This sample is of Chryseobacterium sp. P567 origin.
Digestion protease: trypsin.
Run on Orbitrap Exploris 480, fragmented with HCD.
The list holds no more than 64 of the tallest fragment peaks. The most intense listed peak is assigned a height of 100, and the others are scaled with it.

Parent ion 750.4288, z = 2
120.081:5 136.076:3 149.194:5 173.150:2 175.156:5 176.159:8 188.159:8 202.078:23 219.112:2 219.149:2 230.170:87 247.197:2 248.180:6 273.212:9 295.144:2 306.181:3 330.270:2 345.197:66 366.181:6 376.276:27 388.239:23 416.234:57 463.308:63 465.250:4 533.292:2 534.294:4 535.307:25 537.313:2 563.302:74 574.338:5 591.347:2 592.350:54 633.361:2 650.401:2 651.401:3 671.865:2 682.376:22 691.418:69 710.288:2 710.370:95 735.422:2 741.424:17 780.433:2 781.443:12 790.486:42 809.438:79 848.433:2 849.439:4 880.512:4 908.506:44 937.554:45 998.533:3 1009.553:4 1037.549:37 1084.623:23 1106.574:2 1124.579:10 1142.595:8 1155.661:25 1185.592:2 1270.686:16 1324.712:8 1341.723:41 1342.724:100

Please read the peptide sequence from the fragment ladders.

The uncharged mass of the precursor at m/z 750.4288 (2+) is 1498.843 Da.

y ladder (C-terminus first), start = water + proton (19.018):
y1 376.276: +357.258 = K(+229.16)
y2 463.308: +87.032 = S
y3 592.350: +129.042 = E
y4 691.418: +99.068 = V
y5 790.486: +99.068 = V
y6 937.554: +147.068 = F
y7 1084.623: +147.069 = F
y8 1155.661: +71.038 = A
MH+ minus the last y ion: 344.19 = D with the terminal +229.16

b series (read from the N-terminus; start 1.007, a proton):
b1 345.197: +344.190 = D with the terminal +229.16
b2 416.234: +71.037 = A
b3 563.302: +147.068 = F
b4 710.370: +147.068 = F
b5 809.438: +99.068 = V
b6 908.506: +99.068 = V
b7 1037.549: +129.043 = E
b8 1124.579: +87.030 = S
From the last b ion to the whole peptide (MH+ - H2O): 357.26 = K(+229.16)

Assigned peptide [TMT6plex]-DAFFVVESK[TMT6plex], theoretical mass 1498.844 Da.

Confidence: near certain, 99%
Peak assignments: 710.370 = b4; 230.170 = tag ion; 809.438 = b5; 563.302 = b3; 691.418 = y4; 345.197 = b1; 463.308 = y2; 416.234 = b2; 592.350 = y3; 937.554 = y6; 908.506 = b6; 790.486 = y5; 1037.549 = b7; 376.276 = y1; 1155.661 = y8; 535.307 = a3; 1084.623 = y7; 388.239 = a2; 682.376 = a4; 741.424 = prec-H2O++; 781.443 = a5; 1124.579 = b8; 366.181 = int(AFF); 574.338 = y3-H2O; 120.081 = Imm-F; 880.512 = a6; 465.250 = int(AFFV); 1009.553 = a7; 295.144 = int(FF); 1106.574 = b8-H2O; 219.112 = int(AF)